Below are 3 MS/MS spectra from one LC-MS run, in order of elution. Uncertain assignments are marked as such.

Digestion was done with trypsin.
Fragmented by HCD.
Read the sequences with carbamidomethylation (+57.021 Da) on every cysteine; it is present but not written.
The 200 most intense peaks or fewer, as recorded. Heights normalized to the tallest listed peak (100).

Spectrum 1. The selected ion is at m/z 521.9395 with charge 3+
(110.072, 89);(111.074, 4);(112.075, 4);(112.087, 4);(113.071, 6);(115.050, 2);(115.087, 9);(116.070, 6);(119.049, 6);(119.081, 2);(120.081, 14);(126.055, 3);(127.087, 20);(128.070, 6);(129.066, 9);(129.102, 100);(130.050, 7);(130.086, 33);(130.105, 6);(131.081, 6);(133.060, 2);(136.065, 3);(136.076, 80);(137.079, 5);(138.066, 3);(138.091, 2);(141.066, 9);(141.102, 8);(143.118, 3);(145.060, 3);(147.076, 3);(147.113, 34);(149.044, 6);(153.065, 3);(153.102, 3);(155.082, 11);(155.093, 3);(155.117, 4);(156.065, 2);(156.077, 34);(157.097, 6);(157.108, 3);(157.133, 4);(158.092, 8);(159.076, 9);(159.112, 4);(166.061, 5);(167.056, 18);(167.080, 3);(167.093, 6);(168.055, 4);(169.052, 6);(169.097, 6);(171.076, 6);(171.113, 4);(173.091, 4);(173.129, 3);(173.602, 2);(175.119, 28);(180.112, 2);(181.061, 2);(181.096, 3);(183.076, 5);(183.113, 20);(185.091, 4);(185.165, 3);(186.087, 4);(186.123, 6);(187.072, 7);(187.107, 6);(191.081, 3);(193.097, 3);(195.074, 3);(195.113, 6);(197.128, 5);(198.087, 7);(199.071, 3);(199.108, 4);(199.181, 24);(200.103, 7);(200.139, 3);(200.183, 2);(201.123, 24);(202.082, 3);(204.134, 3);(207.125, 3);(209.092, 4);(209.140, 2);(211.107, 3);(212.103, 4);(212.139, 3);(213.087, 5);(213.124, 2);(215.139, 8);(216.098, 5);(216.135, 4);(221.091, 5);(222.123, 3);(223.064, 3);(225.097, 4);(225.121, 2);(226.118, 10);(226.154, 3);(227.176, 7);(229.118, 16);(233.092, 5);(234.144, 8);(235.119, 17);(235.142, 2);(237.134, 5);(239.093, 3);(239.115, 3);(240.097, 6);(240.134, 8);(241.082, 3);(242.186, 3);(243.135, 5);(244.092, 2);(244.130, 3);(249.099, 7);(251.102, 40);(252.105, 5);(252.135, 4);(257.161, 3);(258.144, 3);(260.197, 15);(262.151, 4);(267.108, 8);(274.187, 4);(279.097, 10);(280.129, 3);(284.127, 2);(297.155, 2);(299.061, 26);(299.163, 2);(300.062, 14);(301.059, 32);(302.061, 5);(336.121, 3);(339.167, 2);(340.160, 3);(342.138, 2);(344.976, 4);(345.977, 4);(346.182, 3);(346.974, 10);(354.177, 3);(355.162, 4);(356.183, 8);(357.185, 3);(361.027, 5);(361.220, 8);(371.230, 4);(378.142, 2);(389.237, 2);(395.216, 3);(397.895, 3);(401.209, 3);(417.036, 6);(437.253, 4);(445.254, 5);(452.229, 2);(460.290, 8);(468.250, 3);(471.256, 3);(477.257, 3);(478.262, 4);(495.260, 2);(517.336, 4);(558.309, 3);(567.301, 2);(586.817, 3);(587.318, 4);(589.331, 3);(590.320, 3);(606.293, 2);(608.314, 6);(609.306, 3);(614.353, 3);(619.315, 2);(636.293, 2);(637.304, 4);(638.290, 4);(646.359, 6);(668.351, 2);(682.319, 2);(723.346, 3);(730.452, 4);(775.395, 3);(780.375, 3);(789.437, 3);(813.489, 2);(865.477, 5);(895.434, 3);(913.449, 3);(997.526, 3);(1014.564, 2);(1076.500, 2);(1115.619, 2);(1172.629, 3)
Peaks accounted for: none
ID: no confident match

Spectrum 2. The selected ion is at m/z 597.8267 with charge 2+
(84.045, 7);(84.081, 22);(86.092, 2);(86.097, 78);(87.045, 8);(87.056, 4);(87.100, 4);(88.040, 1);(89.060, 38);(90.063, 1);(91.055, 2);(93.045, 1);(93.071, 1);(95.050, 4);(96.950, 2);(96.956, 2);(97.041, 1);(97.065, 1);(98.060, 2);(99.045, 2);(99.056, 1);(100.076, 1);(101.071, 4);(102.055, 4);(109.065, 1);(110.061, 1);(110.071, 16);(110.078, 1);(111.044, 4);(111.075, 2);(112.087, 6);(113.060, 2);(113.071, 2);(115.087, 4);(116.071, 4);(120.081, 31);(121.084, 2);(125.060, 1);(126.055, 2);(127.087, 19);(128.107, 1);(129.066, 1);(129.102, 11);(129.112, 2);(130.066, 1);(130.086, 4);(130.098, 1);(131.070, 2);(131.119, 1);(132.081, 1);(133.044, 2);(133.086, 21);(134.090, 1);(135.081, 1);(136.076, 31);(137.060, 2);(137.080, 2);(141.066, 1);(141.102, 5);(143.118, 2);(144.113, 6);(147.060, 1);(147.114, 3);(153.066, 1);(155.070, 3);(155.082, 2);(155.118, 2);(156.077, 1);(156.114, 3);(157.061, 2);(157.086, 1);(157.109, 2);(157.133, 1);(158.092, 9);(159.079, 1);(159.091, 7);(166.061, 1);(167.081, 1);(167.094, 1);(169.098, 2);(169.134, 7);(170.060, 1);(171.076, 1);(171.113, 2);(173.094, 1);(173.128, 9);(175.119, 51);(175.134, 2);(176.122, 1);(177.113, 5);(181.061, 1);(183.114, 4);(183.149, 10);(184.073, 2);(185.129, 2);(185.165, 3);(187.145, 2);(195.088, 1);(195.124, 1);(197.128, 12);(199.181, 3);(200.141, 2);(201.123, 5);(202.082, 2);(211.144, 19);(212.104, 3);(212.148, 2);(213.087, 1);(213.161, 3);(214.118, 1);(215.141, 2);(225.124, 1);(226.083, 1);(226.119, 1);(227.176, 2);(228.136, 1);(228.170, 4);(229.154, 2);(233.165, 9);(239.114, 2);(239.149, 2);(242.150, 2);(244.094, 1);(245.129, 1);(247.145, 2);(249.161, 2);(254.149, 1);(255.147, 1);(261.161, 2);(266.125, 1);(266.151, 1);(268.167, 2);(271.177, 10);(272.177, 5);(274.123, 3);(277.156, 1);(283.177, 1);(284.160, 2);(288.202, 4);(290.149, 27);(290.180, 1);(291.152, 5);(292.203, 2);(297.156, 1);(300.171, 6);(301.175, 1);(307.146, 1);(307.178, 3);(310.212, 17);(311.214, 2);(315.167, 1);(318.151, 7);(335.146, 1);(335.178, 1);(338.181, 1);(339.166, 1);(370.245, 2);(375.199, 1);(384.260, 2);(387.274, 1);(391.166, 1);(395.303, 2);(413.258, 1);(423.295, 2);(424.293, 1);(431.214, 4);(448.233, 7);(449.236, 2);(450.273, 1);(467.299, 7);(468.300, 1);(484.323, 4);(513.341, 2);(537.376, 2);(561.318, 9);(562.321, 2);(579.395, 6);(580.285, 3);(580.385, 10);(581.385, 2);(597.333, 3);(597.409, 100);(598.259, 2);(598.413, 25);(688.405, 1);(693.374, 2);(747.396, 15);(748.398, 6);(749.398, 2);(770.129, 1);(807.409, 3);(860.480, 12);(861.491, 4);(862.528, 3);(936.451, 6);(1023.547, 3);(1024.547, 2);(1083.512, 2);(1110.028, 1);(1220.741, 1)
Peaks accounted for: none
ID: none found

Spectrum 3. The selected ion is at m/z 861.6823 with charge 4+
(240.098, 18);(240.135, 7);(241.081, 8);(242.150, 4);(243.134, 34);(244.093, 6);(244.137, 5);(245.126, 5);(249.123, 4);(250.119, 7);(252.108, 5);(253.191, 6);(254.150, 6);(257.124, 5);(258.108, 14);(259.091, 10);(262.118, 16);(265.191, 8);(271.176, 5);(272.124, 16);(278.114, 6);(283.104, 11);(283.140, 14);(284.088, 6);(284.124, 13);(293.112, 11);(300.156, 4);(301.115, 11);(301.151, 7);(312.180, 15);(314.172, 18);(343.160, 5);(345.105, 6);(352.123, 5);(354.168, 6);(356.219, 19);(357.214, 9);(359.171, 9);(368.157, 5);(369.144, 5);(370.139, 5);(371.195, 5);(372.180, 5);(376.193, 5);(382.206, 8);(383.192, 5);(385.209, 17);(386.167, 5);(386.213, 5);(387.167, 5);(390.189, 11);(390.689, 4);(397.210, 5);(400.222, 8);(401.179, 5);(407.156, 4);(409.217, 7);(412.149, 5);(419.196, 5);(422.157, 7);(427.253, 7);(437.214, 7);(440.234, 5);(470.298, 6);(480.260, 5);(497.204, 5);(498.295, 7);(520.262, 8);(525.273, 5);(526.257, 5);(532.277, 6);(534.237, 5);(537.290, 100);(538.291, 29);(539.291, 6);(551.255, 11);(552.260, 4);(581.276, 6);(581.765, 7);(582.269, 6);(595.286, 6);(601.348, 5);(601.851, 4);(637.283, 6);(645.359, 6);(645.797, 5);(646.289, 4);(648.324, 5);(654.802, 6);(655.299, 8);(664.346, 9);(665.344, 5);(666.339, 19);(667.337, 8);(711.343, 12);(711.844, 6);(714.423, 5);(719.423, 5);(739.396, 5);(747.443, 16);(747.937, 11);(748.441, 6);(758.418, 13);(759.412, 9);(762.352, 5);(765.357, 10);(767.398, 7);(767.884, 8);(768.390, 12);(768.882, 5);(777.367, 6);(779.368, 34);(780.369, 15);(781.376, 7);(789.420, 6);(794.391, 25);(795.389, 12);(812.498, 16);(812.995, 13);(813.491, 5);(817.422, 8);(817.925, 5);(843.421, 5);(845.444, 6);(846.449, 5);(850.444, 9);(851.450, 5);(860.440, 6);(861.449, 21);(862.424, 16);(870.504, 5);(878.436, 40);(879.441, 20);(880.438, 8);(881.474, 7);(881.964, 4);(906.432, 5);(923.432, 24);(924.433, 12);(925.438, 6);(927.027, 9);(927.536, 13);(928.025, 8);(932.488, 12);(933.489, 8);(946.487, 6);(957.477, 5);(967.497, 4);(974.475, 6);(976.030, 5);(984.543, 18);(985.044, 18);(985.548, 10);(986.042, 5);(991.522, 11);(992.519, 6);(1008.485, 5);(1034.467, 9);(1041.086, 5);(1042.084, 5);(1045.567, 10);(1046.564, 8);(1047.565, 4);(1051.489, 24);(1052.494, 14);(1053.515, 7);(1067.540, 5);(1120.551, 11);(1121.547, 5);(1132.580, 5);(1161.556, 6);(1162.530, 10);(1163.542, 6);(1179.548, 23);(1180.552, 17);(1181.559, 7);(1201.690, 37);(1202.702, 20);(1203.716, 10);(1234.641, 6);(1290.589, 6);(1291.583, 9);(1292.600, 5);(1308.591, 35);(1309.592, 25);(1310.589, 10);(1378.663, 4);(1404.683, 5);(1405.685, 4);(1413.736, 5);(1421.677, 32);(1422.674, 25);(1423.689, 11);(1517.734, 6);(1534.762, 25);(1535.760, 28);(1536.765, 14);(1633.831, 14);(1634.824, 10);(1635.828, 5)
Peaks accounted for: none
ID: none found